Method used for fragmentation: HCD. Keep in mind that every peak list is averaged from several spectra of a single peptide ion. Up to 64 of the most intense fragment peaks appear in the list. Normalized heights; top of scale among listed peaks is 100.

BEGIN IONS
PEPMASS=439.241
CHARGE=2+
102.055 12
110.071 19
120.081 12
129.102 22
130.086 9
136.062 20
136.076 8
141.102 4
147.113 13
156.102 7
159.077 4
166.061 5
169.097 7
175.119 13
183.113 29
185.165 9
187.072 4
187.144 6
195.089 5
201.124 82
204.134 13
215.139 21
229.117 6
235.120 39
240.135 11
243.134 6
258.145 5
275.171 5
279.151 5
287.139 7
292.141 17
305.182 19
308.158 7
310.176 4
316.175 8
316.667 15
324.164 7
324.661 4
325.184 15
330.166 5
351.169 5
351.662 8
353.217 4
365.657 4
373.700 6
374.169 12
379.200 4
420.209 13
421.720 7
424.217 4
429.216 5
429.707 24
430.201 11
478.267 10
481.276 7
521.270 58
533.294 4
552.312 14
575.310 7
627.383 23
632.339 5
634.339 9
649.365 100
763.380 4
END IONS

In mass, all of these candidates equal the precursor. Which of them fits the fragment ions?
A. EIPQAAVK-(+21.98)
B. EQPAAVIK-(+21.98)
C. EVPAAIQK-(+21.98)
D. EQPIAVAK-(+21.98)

EVPAAIQK-(+21.98), choice C. In terms of matched b and y ions, the counts are 2 for A, 1 for B, 6 for C and 2 for D.

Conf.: 0.99
Matched peaks: y(1) = 169.097, y(4) = 481.276, y(5) = 552.312, y(6) = 649.365, y(6)++ = 325.184, b(2) = 229.117, y(6)-NH3 = 632.339, y(6)-NH3++ = 316.667, b(3)-H2O = 308.158, b(4)-H2O = 379.200, a(1) = 102.055, a(2) = 201.124, internal-PAA = 240.135, internal-PAAI = 353.217